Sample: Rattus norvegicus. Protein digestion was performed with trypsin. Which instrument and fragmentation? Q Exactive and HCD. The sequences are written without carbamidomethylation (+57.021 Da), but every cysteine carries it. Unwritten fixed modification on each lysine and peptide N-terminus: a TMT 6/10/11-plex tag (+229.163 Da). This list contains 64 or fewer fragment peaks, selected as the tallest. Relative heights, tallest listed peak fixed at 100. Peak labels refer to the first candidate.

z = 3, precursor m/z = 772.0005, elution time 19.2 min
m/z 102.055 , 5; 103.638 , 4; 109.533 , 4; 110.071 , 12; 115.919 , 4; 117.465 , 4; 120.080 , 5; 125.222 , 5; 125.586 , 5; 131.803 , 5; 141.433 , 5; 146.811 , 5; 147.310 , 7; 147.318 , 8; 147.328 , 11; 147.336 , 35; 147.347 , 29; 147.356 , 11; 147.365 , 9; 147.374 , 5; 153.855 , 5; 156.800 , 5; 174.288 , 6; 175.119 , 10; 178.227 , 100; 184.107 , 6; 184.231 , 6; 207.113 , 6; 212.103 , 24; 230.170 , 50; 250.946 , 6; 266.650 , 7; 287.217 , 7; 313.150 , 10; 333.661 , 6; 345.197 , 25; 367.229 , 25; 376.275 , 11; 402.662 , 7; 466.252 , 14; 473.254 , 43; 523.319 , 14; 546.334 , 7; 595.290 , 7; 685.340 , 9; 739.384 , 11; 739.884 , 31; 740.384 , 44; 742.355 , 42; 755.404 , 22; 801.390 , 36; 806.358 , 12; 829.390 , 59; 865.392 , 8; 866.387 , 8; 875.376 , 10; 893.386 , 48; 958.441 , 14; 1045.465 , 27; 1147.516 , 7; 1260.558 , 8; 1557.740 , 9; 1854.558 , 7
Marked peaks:
175.119 → y1
345.197 → b1
473.254 → b2
806.358 → b5
893.386 → b6
466.252 → y4-CH4SO
595.290 → y5-CH4SO
829.390 → y7-CH4SO
958.441 → y8-CH4SO
1045.465 → y9-CH4SO
1260.558 → y11-CH4SO
742.355 → b5-CH4SO
875.376 → b6-H2O
865.392 → a6
102.055 → E immonium
110.071 → H immonium
120.080 → F immonium
230.170 → whole tag
Possible sequences:
1) DQM[+15.9949]EGSPNTSESFEHM[+15.9949]AR, probability 90%
PTMs: oxidation on M3 and oxidation on M16
Chemical formula: C90[13C]4H145N26[15N]O37S2
Intensity explained: 40%
Bonds covered: 5 of 17
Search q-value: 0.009
Precursor neutral mass: 2312.980 Da